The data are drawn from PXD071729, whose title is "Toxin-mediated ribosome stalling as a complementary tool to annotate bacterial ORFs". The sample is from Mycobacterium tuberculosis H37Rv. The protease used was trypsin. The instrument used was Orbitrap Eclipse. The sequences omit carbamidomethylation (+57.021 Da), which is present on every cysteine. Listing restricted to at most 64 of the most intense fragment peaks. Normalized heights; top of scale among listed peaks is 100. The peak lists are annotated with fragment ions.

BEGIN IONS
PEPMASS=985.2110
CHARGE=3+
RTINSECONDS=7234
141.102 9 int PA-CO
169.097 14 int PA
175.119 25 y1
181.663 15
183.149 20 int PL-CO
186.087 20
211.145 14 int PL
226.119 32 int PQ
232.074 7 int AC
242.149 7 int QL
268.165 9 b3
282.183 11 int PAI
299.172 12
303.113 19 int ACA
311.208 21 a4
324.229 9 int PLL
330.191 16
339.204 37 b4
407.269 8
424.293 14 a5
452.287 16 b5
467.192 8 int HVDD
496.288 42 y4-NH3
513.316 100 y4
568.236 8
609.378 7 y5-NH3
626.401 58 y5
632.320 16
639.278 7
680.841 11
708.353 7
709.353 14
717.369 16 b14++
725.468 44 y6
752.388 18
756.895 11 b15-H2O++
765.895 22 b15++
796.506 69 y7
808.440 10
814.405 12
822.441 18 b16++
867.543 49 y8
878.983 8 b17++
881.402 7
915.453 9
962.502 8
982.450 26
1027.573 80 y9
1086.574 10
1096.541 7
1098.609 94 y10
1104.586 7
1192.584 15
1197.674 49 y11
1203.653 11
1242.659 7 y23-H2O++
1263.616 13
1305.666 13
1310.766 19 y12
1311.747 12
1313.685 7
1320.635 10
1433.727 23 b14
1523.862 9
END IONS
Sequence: LGPAITELATHVDDPLLVACAAVLPQLR
How sure: confident
Chemical formula: C132H221N35O39S; Monoisotopic mass: 2952.6107 Da; Bonds covered: 15 of 27; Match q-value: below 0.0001; Protein: Probable transcriptional regulatory protein (Rv2989, O53238); Location: 64-91; Organism: Mycobacterium tuberculosis; Residues the ladder does not order: L1-P3, T6-D14, P25-L27